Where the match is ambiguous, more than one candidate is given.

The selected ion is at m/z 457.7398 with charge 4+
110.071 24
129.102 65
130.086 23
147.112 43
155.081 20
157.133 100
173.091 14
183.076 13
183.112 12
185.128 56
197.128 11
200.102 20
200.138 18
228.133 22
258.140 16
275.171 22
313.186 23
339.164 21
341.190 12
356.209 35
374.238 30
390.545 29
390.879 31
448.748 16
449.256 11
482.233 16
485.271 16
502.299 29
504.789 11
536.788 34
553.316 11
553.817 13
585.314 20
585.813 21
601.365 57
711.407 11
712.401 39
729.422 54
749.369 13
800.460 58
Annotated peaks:
y1 147.112
y3 341.190
y7 749.369
b3^2 173.091
b4 482.233
y1-18 129.102
y1-17 130.086
immonium H 110.071
Peptide call: SKEHVNIGTIGHVDHGK 0.90
Modified residues: none
Formula: C78H126N26O25
Calculated monoisotopic mass: 1826.9387 Da
Mass error: -4.7 ppm
Matched intensity: 19%
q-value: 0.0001
Precursor neutral mass: 1826.930 Da
Probably co-isolated: LAQVQVQK/2 at m/z 457.28, with b2 185.128, y2 275.171, b3 313.186, y3 374.238, y4 502.299, y5 601.365, y6 729.422, y7 800.460

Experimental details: Proteins were proteolysed with trypsin. Peptides were fragmented with HCD and the spectra were recorded on Orbitrap Exploris 480.